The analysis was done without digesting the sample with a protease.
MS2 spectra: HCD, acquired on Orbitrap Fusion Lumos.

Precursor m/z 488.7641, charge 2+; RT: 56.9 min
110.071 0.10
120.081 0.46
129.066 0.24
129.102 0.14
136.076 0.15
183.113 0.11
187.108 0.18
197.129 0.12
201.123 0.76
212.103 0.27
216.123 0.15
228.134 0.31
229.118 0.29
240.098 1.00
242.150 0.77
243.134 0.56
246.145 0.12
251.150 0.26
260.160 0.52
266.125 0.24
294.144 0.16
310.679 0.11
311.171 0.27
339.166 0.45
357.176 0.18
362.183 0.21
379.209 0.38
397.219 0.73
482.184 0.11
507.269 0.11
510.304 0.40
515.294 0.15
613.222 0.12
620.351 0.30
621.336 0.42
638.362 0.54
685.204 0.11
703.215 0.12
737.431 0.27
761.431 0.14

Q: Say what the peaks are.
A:
240.098  b2
242.150  y2-H2O
397.219  y3
243.134  y2-NH3
638.362  y5
260.160  y2
339.166  b3
621.336  y5-NH3
510.304  y4
379.209  y3-H2O
228.134  int QV
737.431  y6
311.171  a3
212.103  a2
251.150  int IH
266.125  int HQ
507.269  int QIHQ
110.071  H immonium

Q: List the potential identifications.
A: [Gln->pyro-Glu]-QQVQIHQI (confident, 99%)

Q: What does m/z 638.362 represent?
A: m/z 638.362, ion y5, the last 5 residues (QIHQI), charge 1+.

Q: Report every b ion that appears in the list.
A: b2 and b3.

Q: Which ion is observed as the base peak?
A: The peak at m/z 240.098 is the ion b2, which here means the first 2 residues (QQ), charge 1+.

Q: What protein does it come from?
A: Protein BANP (BANP, Q8N9N5), residues 377 to 384.